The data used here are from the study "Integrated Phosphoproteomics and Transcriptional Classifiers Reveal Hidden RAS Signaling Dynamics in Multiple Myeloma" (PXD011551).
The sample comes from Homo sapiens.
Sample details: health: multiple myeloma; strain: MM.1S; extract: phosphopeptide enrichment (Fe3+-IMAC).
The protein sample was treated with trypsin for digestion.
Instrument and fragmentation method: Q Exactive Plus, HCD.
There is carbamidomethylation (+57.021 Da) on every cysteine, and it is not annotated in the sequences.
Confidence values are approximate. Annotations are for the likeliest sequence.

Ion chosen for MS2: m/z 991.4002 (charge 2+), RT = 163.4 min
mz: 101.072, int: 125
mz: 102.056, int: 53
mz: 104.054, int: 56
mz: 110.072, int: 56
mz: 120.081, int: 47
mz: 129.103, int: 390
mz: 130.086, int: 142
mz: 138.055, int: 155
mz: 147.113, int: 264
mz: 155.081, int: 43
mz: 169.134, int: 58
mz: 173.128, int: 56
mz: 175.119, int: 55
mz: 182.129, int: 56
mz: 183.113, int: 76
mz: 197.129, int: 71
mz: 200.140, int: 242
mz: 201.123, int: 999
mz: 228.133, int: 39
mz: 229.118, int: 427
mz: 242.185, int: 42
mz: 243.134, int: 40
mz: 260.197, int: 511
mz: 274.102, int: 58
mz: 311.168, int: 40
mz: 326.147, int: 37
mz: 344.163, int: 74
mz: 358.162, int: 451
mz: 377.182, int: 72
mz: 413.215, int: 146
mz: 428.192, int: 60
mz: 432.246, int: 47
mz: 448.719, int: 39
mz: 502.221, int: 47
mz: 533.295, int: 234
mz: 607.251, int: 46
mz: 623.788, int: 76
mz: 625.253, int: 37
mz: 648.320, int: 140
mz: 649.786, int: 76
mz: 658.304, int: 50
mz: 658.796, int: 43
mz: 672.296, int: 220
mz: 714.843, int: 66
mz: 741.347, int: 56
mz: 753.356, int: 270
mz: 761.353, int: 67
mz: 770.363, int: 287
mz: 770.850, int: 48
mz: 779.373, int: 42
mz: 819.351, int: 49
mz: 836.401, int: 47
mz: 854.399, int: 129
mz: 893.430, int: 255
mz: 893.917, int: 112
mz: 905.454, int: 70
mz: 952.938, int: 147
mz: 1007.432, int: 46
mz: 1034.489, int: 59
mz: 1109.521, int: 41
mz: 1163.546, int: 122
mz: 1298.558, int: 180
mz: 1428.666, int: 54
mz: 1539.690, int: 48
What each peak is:
147.113,y1+
260.197,y2+
432.246,y4+
533.295,y5+
648.320,y6+
905.454,y8+
1163.546,y10+
229.118,b2+
358.162,b3+
129.103,y1-H2O+
130.086,y1-NH3+
242.185,y2-H2O+
623.788,y11-H3PO4++
201.123,a2+
243.134,int IE
274.102,int DTG
102.056,imm E
Peptide call: DIEIS[+79.9663]T[+79.9663]EEEKDTGDLK - high, 99%
Mods: phosphorylation on S5 and phosphorylation on T6 | Elemental formula: C75H126N18O40P2 | Error: +0.2 ppm | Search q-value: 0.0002 | Protein match: La-related protein 7 (LARP7, Q4G0J3) | Residues: 333-348 | Species: Homo sapiens | Neutral mass: 1980.786 Da